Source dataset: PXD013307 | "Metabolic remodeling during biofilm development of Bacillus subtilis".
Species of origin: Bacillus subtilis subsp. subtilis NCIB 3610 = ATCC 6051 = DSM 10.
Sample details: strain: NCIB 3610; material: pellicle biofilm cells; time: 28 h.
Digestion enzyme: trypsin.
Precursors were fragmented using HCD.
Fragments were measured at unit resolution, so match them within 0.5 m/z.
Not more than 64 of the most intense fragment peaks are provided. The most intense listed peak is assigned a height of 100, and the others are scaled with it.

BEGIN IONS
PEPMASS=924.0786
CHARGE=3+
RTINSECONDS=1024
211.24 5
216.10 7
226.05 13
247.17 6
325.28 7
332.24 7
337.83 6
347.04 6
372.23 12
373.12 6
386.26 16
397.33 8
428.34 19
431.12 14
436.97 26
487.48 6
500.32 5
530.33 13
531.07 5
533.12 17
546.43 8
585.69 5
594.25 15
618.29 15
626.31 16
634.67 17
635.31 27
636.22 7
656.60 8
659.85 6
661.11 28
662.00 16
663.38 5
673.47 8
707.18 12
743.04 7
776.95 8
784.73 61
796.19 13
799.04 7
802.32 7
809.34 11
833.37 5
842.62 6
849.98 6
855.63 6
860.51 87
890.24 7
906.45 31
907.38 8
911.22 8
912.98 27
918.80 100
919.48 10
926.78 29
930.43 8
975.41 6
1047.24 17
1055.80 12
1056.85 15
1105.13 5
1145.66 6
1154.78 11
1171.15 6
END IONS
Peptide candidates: {"[-17.0265]-QYRDDQANNDGNKPPSDESRNPNR": 0.99}
Monoisotopic mass: 2769.2087 Da | Mass error: +1.9 ppm | Bonds covered: 8 of 23 | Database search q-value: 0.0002 | From protein: Alkaline phosphatase D (phoD, P42251) | Organism: Bacillus subtilis | Neutral mass: 2769.214 Da
Fragment matches: y3+ at 386.26; y4+ at 500.32; y6++ at 372.23; y7++ at 436.97; y14++ at 784.73; y19++ at 1055.80; b3+ at 431.12; b3++ at 216.10; b5+ at 661.11; b7+ at 860.51; a2+ at 247.17